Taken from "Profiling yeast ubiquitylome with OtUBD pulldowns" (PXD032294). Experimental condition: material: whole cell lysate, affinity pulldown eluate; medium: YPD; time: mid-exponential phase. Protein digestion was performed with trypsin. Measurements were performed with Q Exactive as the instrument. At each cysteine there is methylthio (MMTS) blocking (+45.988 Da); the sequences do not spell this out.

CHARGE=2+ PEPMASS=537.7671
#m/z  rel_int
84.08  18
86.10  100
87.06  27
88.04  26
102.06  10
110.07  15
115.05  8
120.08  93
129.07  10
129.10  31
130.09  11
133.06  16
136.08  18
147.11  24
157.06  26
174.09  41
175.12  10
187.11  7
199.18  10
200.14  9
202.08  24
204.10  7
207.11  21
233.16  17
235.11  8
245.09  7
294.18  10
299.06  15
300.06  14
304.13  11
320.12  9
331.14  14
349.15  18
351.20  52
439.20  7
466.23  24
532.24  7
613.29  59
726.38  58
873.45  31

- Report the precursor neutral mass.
  1073.520 Da, where the mass equals 2 times (m/z − 1.00728).

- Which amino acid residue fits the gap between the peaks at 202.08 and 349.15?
  A difference of 147.07 is observed; it matches phenylalanine (F), residue mass 147.07.

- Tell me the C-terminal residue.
  That is lysine (K).

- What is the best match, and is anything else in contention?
  NSFLFDGFK 0.99

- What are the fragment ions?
  * 147.11 = y1
* 294.18 = y2
* 351.20 = y3
* 466.23 = y4
* 613.29 = y5
* 726.38 = y6
* 873.45 = y7
* 202.08 = b2
* 349.15 = b3
* 129.10 = y1-H2O
* 130.09 = y1-NH3
* 331.14 = b3-H2O
* 87.06 = a1
* 174.09 = a2
* 207.11 = internal-SF-CO
* 235.11 = internal-SF
* 320.12 = internal-FDG
* 84.08 = Imm-K-NH3
* 86.10 = Imm-L/I
* 88.04 = Imm-D
* 120.08 = Imm-F

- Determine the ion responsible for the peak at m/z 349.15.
  Ion b3 is the peak at m/z 349.15: the first 3 residues (NSF), charge 1+.

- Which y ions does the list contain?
  y1, y2, y3, y4, y5, y6 and y7.